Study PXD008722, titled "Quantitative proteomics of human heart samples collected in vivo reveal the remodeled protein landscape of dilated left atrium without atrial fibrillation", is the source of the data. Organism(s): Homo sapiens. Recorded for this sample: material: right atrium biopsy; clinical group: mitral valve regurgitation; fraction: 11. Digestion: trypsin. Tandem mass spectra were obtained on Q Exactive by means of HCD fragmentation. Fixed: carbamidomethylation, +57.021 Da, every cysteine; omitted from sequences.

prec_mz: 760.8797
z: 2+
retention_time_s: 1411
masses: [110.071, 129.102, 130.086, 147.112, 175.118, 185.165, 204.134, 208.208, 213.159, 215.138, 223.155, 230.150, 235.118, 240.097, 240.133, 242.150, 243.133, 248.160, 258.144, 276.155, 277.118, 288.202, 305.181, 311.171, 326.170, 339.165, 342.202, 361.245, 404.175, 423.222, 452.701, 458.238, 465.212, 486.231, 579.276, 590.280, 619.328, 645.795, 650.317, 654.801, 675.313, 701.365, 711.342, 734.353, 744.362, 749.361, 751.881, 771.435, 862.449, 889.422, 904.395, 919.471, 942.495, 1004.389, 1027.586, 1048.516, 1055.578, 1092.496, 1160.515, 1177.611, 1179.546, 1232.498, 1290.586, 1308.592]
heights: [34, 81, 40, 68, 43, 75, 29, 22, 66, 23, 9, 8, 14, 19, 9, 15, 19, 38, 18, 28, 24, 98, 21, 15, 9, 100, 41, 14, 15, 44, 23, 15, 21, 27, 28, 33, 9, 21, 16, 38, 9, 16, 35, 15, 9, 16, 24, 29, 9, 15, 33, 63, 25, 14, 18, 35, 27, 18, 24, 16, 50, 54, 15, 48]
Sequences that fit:
- VLEMEGKDEEITK 99%
Formula: C64H109N15O25S; Intensity explained: 46%; Backbone bonds with an ion: 11 of 12; Protein: Filamin-A-interacting protein 1 (FILIP1, Q7Z7B0); Location: 387-399; Observed mass: 1519.745 Da; Order taken from the database: none
Assignments: 129.102 (y1-H2O) | 130.086 (y1-NH3) | 147.112 (y1) | 185.165 (a2) | 213.159 (b2) | 215.138 (internal IT) | 230.150 (y2-H2O) | 243.133 (internal LE) | 248.160 (y2) | 342.202 (b3) | 361.245 (y3) | 590.280 (y10++) | 619.328 (y5) | 645.795 (y11-H2O++) | 654.801 (y11++) | 711.342 (y12++) | 734.353 (y6) | 862.449 (y7) | 919.471 (y8) | 1048.516 (y9) | 1160.515 (b10) | 1179.546 (y10) | 1290.586 (y11-H2O) | 1308.592 (y11)